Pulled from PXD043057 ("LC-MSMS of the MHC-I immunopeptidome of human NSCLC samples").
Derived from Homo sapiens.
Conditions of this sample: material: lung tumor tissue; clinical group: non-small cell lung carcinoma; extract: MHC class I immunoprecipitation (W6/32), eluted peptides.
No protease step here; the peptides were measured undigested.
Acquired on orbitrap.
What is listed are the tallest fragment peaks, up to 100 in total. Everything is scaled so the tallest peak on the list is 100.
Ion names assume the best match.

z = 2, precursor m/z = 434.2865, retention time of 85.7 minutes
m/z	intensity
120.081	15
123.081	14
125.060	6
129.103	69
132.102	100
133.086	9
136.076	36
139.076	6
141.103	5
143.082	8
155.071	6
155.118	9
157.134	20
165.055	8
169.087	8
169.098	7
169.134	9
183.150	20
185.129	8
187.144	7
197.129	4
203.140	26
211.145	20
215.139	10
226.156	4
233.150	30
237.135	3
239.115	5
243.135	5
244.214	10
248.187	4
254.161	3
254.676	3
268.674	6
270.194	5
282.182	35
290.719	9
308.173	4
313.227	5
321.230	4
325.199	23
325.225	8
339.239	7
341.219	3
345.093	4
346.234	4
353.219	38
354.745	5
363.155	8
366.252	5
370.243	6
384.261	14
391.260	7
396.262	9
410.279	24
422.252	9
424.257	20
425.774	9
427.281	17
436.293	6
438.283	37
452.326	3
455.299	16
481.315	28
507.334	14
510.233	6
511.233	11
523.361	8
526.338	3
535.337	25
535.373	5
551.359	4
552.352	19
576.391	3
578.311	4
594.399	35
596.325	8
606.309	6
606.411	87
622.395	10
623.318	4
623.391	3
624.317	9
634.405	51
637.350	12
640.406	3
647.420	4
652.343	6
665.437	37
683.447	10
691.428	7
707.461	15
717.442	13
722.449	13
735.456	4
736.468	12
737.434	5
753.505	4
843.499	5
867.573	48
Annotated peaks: y1 = 132.10, y2 = 203.14, y7 = 683.45, b2 = 185.13, b3 = 313.23, b4 = 410.28, b5 = 523.36, b6 = 594.40, b7 = 665.44, b8 = 736.47, b4-NH3++ = 197.13, b6-H2O = 576.39, b7-H2O = 647.42, a2 = 157.13, prec-NH3++ = 425.77, prec = 867.57, int. PLA = 282.18, int. LKP = 339.24, int. PLAA = 353.22, int. PLAAA = 424.26, int. LKPL = 452.33
Peptide: ALKPLAAAL (99%)
Chemical formula: C41H74N10O10 | Mass error: -0.6 ppm | Backbone bonds with an ion: 7 of 8 | Protein: Antigen peptide transporter 1 (TAP1, Q03518) | Order taken from the database: A1-L2